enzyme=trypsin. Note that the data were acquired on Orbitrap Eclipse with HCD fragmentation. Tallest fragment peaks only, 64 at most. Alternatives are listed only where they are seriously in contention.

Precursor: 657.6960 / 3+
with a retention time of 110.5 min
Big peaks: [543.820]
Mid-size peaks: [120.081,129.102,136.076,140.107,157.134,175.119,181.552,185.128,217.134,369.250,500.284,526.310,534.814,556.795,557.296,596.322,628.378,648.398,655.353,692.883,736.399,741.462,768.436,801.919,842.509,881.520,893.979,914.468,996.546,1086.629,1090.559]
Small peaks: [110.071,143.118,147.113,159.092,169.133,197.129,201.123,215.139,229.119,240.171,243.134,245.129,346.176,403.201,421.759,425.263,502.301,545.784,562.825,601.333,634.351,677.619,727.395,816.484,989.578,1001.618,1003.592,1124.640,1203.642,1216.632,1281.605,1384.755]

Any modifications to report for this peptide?
Yes. What should be reported: propionylation on K3.

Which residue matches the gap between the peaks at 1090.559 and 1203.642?
The gap comes to 113.083. The residue that fits is leucine or isoleucine (L/I), residue mass 113.084.

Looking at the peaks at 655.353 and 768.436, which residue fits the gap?
gap=113.083; residue=leucine or isoleucine (L/I); residue mass=113.084

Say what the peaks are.
| m/z | ion |
|---|---|
| 175.119 | y1 |
| 425.263 | y3 |
| 526.310 | y4 |
| 655.353 | y5 |
| 768.436 | y6 |
| 881.520 | y7 |
| 996.546 | y8 |
| 1124.640 | y9 |
| 562.825 | y9++ |
| 1384.755 | y11 |
| 692.883 | y11++ |
| 736.399 | y12++ |
| 801.919 | y13++ |
| 893.979 | y14++ |
| 596.322 | y14+++ |
| 185.128 | b2 |
| 369.250 | b3 |
| 1090.559 | b9 |
| 545.784 | b9++ |
| 1203.642 | b10 |
| 727.395 | y12-H2O++ |
| 157.134 | a2 |
| 201.123 | DI-CO internal |
| 215.139 | LE-CO internal |
| 229.119 | DI internal |
| 243.134 | LE internal |
| 403.201 | K(prop)MS internal |
| 110.071 | immonium H |
| 136.076 | immonium Y |

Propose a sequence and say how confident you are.
* ALK(prop)MSPYKDILETHLR [90%]